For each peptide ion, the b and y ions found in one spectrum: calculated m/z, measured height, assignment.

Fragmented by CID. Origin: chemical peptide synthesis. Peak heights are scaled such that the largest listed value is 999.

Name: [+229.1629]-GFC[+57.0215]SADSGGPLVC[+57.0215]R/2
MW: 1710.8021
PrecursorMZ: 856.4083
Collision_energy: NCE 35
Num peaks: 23
287.19 40 b1
335.15 40 y2
434.26 120 b2
594.29 90 b3
639.78 20 y12++
644.35 70 y5
681.32 90 b4
701.38 50 y6
713.32 10 y13++
752.36 110 b5
758.40 70 y7
845.43 759 y8
867.39 999 b6
954.42 70 b7
960.46 80 y9
1011.44 60 b8
1031.49 50 y10
1068.46 150 b9
1118.53 80 y11
1278.56 190 y12
1377.67 110 b12
1425.62 30 y13
1537.70 50 b13

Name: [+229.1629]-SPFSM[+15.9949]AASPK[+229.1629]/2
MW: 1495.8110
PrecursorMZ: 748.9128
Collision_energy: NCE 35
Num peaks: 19
317.20 340 b1
376.28 140 y1
468.75 20 y7++
473.33 999 y2
542.29 30 y8++
560.36 420 y3
561.32 170 b3
590.82 390 y9++
631.40 220 y4
648.36 120 b4
702.43 280 y5
795.39 90 b5
849.47 90 y6
866.43 90 b6
936.50 110 y7
937.47 260 b7
1024.50 470 b8
1083.57 30 y8
1180.62 420 y9

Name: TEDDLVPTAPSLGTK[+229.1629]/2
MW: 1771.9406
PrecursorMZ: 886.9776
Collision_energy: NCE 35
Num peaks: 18
376.28 20 y1
461.15 20 b4
534.34 20 y3
550.83 30 y9++
574.24 30 b5
600.36 20 y10++
673.30 250 b6
771.93 10 y13++
831.51 230 y6
836.45 10 y14++
871.40 20 b8
902.55 30 y7
942.44 110 b9
1003.60 10 y8
1100.65 999 y9
1199.72 40 y10
1239.61 10 b12
1397.68 10 b14